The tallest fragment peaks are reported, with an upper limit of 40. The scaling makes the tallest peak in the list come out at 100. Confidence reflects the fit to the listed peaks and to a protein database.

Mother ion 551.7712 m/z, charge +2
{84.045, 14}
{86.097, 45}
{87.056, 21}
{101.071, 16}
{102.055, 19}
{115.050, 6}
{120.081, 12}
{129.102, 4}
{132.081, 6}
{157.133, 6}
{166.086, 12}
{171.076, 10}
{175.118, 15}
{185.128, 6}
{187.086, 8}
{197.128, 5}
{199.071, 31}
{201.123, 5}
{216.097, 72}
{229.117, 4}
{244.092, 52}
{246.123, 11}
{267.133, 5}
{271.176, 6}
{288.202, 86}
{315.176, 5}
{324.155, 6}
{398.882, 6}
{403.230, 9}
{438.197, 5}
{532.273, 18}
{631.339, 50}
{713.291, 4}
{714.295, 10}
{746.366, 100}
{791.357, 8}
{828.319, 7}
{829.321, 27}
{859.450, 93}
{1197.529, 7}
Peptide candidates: {"[Carbamidomethyl]-GEIDVEDLR": 0.85}
Mods: carbamidomethylation on the N-terminus | Elemental formula: C45H75N13O19 | Calculated monoisotopic mass: 1101.5302 Da | Precursor mass error: -2.1 ppm | Explained intensity: 74% | Bonds covered: 8 of 8 | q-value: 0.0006 | Order not shown by the fragments: none
Fragment ions: 84.045 [imm. E-H2O]; 86.097 [imm. L/I]; 87.056 [a1]; 102.055 [imm. E]; 115.050 [b1]; 175.118 [y1]; 201.123 [internal ID-CO]; 216.097 [a2]; 229.117 [internal ID]; 244.092 [b2]; 271.176 [y2-NH3]; 288.202 [y2]; 403.230 [y3]; 532.273 [y4]; 631.339 [y5]; 746.366 [y6]; 859.450 [y7]

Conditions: Organism(s): Schistosoma mansoni. The digestion used trypsin. Measured on Q Exactive HF.